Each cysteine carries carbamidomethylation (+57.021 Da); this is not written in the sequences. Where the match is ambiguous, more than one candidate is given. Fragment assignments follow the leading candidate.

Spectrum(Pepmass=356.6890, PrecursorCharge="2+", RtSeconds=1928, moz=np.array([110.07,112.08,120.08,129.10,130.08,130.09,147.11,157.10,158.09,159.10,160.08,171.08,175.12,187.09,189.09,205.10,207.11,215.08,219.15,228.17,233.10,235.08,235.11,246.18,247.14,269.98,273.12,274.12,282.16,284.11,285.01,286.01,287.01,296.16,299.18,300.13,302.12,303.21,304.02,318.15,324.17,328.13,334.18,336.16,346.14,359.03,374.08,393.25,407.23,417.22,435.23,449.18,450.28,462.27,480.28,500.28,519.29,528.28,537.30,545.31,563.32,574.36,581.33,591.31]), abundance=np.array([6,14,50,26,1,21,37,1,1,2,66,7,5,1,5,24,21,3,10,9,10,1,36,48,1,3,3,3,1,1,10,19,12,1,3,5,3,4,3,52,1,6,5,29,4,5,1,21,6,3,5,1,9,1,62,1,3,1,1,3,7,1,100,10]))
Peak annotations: 581.33 = y5+, 480.28 = y4+, 318.15 = internal TSF-H2O, 120.08 = imm F, 246.18 = y2+, 147.11 = y1+, 235.11 = internal SF, 336.16 = internal TSF, 129.10 = y1-H2O+, 205.10 = a2+, 130.09 = y1-NH3+, 393.25 = y3+, 207.11 = internal SF-CO, 219.15 = internal FV-CO, 233.10 = b2+, 228.17 = y2-H2O+, 171.08 = internal TS-H2O, 563.32 = y5-H2O+, 334.18 = internal SFV, 435.23 = internal TSFV, 189.09 = internal TS, 302.12 = b3-H2O+, 215.08 = b2-H2O+, 282.16 = y5-H2O++, 247.14 = internal FV, 462.27 = y4-H2O+, 449.18 = b4-H2O+
Suggested sequence: MTSFVK (prob. 99%)
Modified residues: none
Theoretical neutral mass: 711.3625 Da
Precursor mass error: +1.3 ppm
Explained intensity: 73%
Cleavages seen: 5 of 5
Protein: Protein diaphanous homolog 1 (DIAPH1, O60610)
Residues: 1090-1095
Neutral mass: 711.363 Da
Order not shown by the fragments: none

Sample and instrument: Species of origin: Homo sapiens. Peptides were produced with trypsin as the protease. The fragments were produced by HCD.